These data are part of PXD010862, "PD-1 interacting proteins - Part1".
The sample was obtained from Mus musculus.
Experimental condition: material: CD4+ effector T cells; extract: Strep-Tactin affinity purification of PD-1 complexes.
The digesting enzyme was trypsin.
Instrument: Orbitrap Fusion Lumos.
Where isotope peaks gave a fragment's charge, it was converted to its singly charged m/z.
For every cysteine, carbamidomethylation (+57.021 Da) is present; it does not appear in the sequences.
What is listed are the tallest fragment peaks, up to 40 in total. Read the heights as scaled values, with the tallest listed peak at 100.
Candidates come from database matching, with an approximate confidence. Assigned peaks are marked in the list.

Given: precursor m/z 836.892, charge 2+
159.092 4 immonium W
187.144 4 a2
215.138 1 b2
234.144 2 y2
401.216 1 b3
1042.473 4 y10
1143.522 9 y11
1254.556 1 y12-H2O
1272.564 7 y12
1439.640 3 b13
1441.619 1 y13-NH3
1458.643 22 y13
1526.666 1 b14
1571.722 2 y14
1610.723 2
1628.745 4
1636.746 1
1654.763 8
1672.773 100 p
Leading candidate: TLWETGEVQSQSASK + a sodium ion in place of a proton (+21.982 Da) (site open)
Est. probability: 90%
Protein match: Lymphocyte-specific protein 1 (Lsp1, P19973)
Taxon: Mus musculus
Precursor neutral mass: 1671.769 Da